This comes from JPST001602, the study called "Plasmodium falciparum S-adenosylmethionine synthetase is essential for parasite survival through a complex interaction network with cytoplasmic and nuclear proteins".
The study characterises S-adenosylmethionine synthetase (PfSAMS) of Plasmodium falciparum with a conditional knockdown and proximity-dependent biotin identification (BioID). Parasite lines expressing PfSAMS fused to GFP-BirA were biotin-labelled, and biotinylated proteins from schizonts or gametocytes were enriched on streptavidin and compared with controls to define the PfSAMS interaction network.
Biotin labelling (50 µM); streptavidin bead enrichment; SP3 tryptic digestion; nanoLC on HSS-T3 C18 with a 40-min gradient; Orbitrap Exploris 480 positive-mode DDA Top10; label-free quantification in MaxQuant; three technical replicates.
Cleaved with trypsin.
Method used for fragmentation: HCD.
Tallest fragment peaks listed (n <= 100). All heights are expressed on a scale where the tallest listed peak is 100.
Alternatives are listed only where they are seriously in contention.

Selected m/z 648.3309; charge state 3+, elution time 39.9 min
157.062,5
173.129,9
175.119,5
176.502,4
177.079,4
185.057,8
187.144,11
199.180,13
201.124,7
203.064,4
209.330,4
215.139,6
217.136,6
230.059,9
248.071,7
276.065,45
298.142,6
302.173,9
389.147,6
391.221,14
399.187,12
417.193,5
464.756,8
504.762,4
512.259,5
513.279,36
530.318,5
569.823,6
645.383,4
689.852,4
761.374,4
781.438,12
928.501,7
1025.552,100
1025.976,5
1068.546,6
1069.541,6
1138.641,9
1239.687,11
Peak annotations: 173.129 -> internal SL-CO | 175.119 -> y1 | 187.144 -> internal LT-CO | 201.124 -> internal SL | 215.139 -> internal LT | 248.071 -> a2 | 276.065 -> b2 | 302.173 -> internal SLT | 389.147 -> b3 | 391.221 -> y6++ | 464.756 -> y7++ | 504.762 -> y8-NH3++ | 512.259 -> internal FHNL | 513.279 -> y8++ | 569.823 -> y9++ | 781.438 -> y6 | 928.501 -> y7 | 1025.552 -> y8 | 1138.641 -> y9 | 1239.687 -> y10
Proposed sequence: C(cam)DLDSLTIPFHNLIER
P(correct): 99%
Modifications: carbamidomethylation on C1; Molecular formula: C85H135N23O27S; Precursor mass error: +4.6 ppm; Share of listed intensity explained: 74%; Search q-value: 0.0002; Precursor neutral mass: 1941.971 Da